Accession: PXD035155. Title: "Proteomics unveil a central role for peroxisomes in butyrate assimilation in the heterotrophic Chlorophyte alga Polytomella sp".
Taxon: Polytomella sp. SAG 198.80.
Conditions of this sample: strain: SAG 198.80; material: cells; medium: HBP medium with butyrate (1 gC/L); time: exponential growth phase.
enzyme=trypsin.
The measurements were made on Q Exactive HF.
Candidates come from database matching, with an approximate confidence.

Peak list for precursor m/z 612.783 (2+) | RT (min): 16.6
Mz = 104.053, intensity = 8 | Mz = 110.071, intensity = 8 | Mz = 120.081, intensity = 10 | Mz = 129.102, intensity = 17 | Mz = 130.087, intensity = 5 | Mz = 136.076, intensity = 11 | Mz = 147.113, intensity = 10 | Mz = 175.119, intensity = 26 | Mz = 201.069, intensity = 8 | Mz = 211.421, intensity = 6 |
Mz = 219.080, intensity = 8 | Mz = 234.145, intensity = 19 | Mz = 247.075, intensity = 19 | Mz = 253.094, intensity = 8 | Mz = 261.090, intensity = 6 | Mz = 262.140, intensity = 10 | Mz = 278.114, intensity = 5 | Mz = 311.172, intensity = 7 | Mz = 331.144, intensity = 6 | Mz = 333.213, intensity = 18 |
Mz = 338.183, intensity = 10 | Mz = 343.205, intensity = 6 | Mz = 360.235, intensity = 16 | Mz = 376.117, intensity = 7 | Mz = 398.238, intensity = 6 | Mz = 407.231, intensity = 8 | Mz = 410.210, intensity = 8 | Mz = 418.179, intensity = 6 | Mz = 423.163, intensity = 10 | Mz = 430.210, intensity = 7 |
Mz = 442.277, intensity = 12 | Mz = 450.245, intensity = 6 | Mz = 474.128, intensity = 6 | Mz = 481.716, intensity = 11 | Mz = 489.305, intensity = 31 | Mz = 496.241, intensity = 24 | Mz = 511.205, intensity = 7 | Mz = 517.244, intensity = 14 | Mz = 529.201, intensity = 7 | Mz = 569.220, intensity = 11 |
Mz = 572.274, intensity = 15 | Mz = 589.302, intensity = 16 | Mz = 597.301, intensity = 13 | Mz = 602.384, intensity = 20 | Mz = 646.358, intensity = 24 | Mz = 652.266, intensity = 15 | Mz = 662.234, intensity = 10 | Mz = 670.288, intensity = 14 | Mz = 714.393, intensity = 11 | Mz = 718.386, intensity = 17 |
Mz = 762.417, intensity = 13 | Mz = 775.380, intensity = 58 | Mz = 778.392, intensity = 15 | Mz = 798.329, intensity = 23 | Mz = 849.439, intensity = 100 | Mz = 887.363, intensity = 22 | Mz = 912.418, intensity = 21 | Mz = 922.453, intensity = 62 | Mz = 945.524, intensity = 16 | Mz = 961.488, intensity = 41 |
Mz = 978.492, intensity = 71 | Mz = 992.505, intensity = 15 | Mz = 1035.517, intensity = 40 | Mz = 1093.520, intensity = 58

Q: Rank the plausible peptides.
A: MDESC(+57.02)LGVVSK
Confidence: 99%
Could also be: n/a

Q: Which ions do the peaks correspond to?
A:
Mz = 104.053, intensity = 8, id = imm M | Mz = 110.071, intensity = 8, id = ? | Mz = 120.081, intensity = 10, id = ? | Mz = 129.102, intensity = 17, id = y1-H2O | Mz = 130.087, intensity = 5, id = y1-NH3 | Mz = 136.076, intensity = 11, id = ? | Mz = 147.113, intensity = 10, id = y1 | Mz = 175.119, intensity = 26, id = ? | Mz = 201.069, intensity = 8, id = ? | Mz = 211.421, intensity = 6, id = ? |
Mz = 219.080, intensity = 8, id = a2 | Mz = 234.145, intensity = 19, id = y2 | Mz = 247.075, intensity = 19, id = b2 | Mz = 253.094, intensity = 8, id = ? | Mz = 261.090, intensity = 6, id = ? | Mz = 262.140, intensity = 10, id = ? | Mz = 278.114, intensity = 5, id = ? | Mz = 311.172, intensity = 7, id = ? | Mz = 331.144, intensity = 6, id = internal C(+57.02)LG | Mz = 333.213, intensity = 18, id = y3 |
Mz = 338.183, intensity = 10, id = ? | Mz = 343.205, intensity = 6, id = ? | Mz = 360.235, intensity = 16, id = ? | Mz = 376.117, intensity = 7, id = b3 | Mz = 398.238, intensity = 6, id = ? | Mz = 407.231, intensity = 8, id = ? | Mz = 410.210, intensity = 8, id = ? | Mz = 418.179, intensity = 6, id = ? | Mz = 423.163, intensity = 10, id = ? | Mz = 430.210, intensity = 7, id = internal C(+57.02)LGV |
Mz = 442.277, intensity = 12, id = ? | Mz = 450.245, intensity = 6, id = ? | Mz = 474.128, intensity = 6, id = ? | Mz = 481.716, intensity = 11, id = ? | Mz = 489.305, intensity = 31, id = y5 | Mz = 496.241, intensity = 24, id = ? | Mz = 511.205, intensity = 7, id = ? | Mz = 517.244, intensity = 14, id = ? | Mz = 529.201, intensity = 7, id = ? | Mz = 569.220, intensity = 11, id = ? |
Mz = 572.274, intensity = 15, id = ? | Mz = 589.302, intensity = 16, id = ? | Mz = 597.301, intensity = 13, id = ? | Mz = 602.384, intensity = 20, id = y6 | Mz = 646.358, intensity = 24, id = ? | Mz = 652.266, intensity = 15, id = ? | Mz = 662.234, intensity = 10, id = ? | Mz = 670.288, intensity = 14, id = ? | Mz = 714.393, intensity = 11, id = ? | Mz = 718.386, intensity = 17, id = ? |
Mz = 762.417, intensity = 13, id = y7 | Mz = 775.380, intensity = 58, id = ? | Mz = 778.392, intensity = 15, id = ? | Mz = 798.329, intensity = 23, id = ? | Mz = 849.439, intensity = 100, id = ? | Mz = 887.363, intensity = 22, id = ? | Mz = 912.418, intensity = 21, id = ? | Mz = 922.453, intensity = 62, id = ? | Mz = 945.524, intensity = 16, id = ? | Mz = 961.488, intensity = 41, id = ? |
Mz = 978.492, intensity = 71, id = y9 | Mz = 992.505, intensity = 15, id = ? | Mz = 1035.517, intensity = 40, id = ? | Mz = 1093.520, intensity = 58, id = y10